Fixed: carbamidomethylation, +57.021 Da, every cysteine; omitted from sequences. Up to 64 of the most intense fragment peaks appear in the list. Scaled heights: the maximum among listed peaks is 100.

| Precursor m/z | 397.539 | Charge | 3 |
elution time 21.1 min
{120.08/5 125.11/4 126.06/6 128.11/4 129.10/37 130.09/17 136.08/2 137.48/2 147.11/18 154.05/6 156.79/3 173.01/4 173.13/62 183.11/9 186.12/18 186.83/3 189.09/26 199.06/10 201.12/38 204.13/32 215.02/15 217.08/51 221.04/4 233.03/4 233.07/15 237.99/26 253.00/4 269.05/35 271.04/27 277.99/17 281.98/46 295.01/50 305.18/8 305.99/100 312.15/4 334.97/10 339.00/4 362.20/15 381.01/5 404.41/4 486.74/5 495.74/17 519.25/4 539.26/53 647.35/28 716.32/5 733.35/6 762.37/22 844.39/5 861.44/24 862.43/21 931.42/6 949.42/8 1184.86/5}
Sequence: ISEVDREGTGK - 99%
Chemical formula: C48H83N15O20
Monoisotopic mass: 1189.5939 Da
Intensity explained: 42%
Cleavages seen: 9 of 10
Protein: Centrin-1 (CETN1, Q12798)
Position in protein: 73-83
Taxon: Homo sapiens
Neutral mass: 1189.595 Da
Assigned peaks: y1-H2O = 129.10, y1-NH3 = 130.09, y1 = 147.11, a2 = 173.13, b2-H2O = 183.11, y2-H2O = 186.12, b2 = 201.12, y2 = 204.13, y3 = 305.18, b3-H2O = 312.15, y4 = 362.20, y9-H2O^2+ = 486.74, y9^2+ = 495.74, y10^2+ = 539.26, y6 = 647.35, y7 = 762.37, y8 = 861.44

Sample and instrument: The sample analysed here came from Homo sapiens. Fragmentation was carried out by HCD.